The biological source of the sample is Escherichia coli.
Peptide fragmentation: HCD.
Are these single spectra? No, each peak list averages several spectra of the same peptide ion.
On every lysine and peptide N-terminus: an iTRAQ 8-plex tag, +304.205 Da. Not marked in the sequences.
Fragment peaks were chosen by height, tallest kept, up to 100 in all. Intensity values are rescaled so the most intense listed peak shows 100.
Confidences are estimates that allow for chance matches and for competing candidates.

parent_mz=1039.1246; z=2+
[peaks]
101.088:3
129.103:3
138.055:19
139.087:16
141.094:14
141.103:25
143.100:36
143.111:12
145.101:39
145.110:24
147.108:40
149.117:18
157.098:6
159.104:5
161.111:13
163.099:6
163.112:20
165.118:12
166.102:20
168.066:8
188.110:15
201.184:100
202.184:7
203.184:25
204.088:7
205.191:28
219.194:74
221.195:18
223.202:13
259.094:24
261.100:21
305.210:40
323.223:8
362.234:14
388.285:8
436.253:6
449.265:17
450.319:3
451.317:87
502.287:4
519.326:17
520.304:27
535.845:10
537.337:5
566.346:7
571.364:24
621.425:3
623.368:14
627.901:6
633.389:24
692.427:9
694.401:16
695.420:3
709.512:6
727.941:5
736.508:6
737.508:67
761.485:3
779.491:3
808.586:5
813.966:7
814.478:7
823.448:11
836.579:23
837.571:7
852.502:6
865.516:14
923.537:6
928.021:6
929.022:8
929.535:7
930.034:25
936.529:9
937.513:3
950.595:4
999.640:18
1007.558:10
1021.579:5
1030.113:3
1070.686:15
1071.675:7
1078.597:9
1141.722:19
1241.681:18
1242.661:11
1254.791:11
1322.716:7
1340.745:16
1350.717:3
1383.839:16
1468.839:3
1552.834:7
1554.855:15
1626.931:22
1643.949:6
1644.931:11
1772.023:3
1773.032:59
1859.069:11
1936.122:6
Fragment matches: y1+ 451.317; b1+ 737.508; tag ion 305.210; b5++ 571.364; b2+ 836.579; b10+ 1626.931; b5+ 1141.722; y9+ 1241.681; b3+ 999.640; b7+ 1383.839; y10+ 1340.745; y4+ 694.401; b4+ 1070.686; y3+ 623.368; b6+ 1254.791; y5+ 823.448; y7+ 1007.558; y6+ 936.529; b7++ 692.427; y8+ 1078.597; b10++ 813.966; y10-H2O+ 1322.716; b2+ M+1 837.571; b4+ M+1 1071.675; b10++ M+1 814.478; y2+ 566.346; a1+ 709.512; b6++ 627.901; a2+ 808.586; b8++ 727.941; precursor-H2O++ 1030.113
Top candidate: KVYAAIEAGDK (0.99)
PTMs: only the fixed ones
Monoisotopic mass: 2076.2347 Da
Share of listed intensity explained: 33%
Residues whose order the peaks leave open: none